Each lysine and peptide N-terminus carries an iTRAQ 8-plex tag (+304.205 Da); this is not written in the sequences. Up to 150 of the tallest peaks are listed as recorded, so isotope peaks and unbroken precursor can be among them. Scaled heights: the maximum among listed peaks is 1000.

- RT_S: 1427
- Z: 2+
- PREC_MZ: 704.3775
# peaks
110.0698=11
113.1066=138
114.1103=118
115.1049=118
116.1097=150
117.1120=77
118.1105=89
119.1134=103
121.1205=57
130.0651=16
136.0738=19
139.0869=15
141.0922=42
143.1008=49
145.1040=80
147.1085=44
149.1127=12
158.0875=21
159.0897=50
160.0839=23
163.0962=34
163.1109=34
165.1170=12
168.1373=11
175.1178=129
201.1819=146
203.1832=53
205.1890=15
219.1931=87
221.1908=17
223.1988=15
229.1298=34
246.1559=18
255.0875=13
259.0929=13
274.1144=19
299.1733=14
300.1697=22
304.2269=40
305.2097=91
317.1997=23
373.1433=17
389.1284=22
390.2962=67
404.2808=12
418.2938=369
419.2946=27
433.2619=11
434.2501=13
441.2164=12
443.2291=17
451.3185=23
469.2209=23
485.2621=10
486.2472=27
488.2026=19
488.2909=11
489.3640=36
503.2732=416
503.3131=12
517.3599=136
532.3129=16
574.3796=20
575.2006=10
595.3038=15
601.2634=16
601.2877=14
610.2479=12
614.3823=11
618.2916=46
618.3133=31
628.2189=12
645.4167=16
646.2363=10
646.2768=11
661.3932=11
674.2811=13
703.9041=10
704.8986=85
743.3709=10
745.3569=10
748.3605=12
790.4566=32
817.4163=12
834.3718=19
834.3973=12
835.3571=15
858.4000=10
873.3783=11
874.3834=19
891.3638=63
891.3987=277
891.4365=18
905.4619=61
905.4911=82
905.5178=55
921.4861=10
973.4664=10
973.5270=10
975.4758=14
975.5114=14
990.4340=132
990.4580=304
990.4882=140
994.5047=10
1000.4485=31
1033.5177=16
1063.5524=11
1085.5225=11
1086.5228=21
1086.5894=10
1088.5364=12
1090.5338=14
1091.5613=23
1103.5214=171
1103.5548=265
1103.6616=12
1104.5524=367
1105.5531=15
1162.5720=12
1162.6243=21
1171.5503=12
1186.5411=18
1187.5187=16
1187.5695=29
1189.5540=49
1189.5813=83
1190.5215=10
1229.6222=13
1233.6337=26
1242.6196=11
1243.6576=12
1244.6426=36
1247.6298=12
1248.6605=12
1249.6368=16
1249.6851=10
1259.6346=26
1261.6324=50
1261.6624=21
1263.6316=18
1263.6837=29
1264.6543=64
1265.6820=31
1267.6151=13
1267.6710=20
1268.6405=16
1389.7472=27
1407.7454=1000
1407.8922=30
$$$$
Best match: LVGSEDWAAR 0.99
Mods: only the fixed ones; Chemical formula: C55[13C]7H98N17[15N]O19; Observed mass: 1406.740 Da; Order taken from the database: S4-E5
Fragment matches:
113.1066	reporter
114.1103	reporter
115.1049	reporter
116.1097	reporter
117.1120	reporter
118.1105	reporter
119.1134	reporter
121.1205	reporter
159.0897	immonium W
175.1178	y_1
229.1298	y_2-NH3
246.1559	y_2
300.1697	y_3-NH3
305.2097	cleaved tag
389.1284	int GSED
390.2962	a_1
418.2938	b_1
419.2946	b_1 M+1
485.2621	y_4-H2O
486.2472	y_4-NH3
489.3640	a_2
503.2732	y_4
517.3599	b_2
574.3796	b_3
601.2634	y_5-NH3
618.2916	y_5
790.4566	b_5
834.3718	y_7
873.3783	y_8-H2O
874.3834	y_8-NH3
891.3987	y_8
905.4911	b_6
990.4580	y_9
1091.5613	b_7
1162.6243	b_8
1233.6337	b_9
1407.7454	precursor

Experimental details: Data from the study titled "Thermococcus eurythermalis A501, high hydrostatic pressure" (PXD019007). Sample origin: Thermococcus eurythermalis. Proteins were digested with trypsin. The instrument used was TripleTOF 5600.